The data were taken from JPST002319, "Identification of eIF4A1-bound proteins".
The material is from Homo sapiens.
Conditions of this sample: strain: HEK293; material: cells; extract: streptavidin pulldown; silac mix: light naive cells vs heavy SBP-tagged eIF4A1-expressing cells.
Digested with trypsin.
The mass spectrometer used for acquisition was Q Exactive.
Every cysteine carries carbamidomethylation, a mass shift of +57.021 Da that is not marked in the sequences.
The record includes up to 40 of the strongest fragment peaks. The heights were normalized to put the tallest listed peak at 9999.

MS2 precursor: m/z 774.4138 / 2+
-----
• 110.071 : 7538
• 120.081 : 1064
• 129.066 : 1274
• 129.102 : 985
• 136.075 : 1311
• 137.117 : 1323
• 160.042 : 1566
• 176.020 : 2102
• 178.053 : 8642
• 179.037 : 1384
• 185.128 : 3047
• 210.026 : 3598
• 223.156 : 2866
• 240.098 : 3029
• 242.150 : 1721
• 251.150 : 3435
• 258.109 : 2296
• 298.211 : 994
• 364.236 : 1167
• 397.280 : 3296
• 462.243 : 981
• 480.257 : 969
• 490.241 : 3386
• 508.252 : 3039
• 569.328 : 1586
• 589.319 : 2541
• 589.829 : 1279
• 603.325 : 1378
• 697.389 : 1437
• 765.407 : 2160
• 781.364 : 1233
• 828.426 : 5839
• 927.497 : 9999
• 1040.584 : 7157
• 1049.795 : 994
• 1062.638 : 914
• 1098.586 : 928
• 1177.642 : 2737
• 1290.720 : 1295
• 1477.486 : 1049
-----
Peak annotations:
ion	m/z
y1+ +R[Label:13C(6)15N(4)]	185.128
y2+ +I	298.211
y3+ +V	397.280
y5+ +GD	569.328
y6+ +Q	697.389
y7+ +M	828.426
y8+ +V	927.497
y9+ +L	1040.584
y10+ +H	1177.642
y10++	589.319
y11+ +L	1290.720
b2+ +EQ	258.109
b4+ +LH	508.252
b2-H2O+	240.098
b4-H2O+	490.241
b5-H2O+	603.325
a4+	480.257
precursor-H2O++	765.407
int. LH-CO	223.156
int. QL	242.150
int. LH	251.150
int. LHL	364.236
immonium H	110.071
Possible sequences: {"EQLHLVMQGDVIR[Label:13C(6)15N(4)]": 0.99}
PTMs: a heavy SILAC label on R13
Calculated mass: 1546.8165 Da
Explained intensity: 70%
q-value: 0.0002
From protein: Myb-binding protein 1A (MYBBP1A, Q9BQG0)
Position in protein: 319-331
Taxon: Homo sapiens
Observed mass: 1546.813 Da
Residues the ladder does not order: E1-Q2, G9-D10